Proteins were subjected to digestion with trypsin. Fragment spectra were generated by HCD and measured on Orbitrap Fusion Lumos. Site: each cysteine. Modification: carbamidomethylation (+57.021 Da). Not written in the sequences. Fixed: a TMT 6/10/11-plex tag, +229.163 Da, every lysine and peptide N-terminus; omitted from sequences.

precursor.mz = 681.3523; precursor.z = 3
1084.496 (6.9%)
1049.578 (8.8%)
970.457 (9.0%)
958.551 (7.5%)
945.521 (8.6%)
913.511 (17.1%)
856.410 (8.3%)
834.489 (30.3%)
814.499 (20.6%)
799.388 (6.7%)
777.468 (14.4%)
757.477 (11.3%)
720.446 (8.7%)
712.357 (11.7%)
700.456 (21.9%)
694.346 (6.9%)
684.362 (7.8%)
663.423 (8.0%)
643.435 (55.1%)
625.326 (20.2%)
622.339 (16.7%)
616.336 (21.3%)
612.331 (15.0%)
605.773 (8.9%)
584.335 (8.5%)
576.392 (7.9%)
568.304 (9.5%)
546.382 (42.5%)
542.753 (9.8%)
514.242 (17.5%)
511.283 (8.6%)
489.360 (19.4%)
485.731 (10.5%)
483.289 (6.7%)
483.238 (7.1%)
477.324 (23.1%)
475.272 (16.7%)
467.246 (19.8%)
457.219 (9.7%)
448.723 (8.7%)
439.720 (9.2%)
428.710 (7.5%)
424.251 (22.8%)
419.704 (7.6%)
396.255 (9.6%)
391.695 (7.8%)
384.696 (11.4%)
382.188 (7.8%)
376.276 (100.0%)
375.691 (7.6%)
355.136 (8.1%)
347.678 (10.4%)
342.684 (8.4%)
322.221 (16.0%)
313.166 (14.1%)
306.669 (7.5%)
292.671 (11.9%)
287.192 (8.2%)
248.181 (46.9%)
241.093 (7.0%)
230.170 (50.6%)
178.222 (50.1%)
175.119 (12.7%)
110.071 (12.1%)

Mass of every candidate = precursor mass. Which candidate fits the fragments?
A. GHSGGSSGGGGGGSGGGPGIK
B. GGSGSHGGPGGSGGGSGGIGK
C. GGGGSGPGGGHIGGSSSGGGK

A, GHSGGSSGGGGGGSGGGPGIK.

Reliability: 99%
Explained peaks:
mz,ion
376.28,y1
643.44,y4
230.17,tag ion
546.38,y3
424.25,b2
700.46,y5
814.50,y7
625.33,b5
489.36,y2
514.24,b11++
622.34,y14++
322.22,y4++
313.17,b5++
110.07,imm. H
712.36,b6
757.48,y6
485.73,b10++
347.68,b6-H2O++
542.75,b12++
457.22,b9++
396.26,a2
568.30,b4
970.46,b10
605.77,b14-H2O++
511.28,b3
856.41,b8
287.19,b1
684.36,a6
419.70,b8-H2O++
428.71,b8++
958.55,y9
694.35,b6-H2O
1084.50,b12
799.39,b7
483.29,a3